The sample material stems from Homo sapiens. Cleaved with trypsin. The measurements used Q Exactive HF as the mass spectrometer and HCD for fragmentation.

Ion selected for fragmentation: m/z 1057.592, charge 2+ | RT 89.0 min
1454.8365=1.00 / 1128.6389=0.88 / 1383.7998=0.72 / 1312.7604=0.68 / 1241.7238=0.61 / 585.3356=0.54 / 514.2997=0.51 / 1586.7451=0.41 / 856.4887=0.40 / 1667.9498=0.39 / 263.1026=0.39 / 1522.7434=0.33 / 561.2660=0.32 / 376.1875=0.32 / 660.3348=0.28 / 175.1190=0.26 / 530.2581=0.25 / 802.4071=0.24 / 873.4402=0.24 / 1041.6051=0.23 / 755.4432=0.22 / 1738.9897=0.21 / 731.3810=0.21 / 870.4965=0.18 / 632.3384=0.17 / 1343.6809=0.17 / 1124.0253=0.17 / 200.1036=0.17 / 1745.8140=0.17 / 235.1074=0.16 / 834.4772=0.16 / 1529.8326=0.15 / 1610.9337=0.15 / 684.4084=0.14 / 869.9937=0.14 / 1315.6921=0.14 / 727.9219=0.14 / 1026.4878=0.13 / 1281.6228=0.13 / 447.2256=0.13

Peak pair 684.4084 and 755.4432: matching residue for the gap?
The gap is 71.0348, which matches alanine (A), residue mass 71.0371.

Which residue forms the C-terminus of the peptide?
Arginine (R)

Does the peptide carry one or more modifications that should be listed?
Yes. Mods: carbamidomethylation on K13.

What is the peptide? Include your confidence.
DFLAGGVAAAISK(cam)TAVAPIER [90%]

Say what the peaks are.
1454.84: y14
1128.64: y10
1383.80: y13
1312.76: y12
1241.72: y11
585.34: y5
514.30: y4
856.49: y8
1667.95: y17
263.10: b2
561.27: b6
376.19: b3
660.33: b7
175.12: y1
802.41: b9
873.44: b10
1041.61: y9
755.44: y7
1738.99: y18
731.38: b8
870.50: y18^2+ 13C
632.34: a7
235.11: a2
834.48: y17^2+
1529.83: b16
1610.93: y16
684.41: y6
869.99: y18^2+
727.92: y14^2+
447.23: b4

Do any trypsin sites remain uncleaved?
Missed cleavages: none.

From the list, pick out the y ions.
y1, y4, y5, y6, y7, y8, y9, y10, y11, y12, y13, y14, y16, y17 and y18.

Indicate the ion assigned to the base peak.
m/z 1454.8365 is due to y14, that is, the last 14 residues (AAAISKTAVAPIER), charge 1+.

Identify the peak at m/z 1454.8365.
m/z 1454.8365 corresponds to y14, i.e. the last 14 residues (AAAISKTAVAPIER), charge 1+.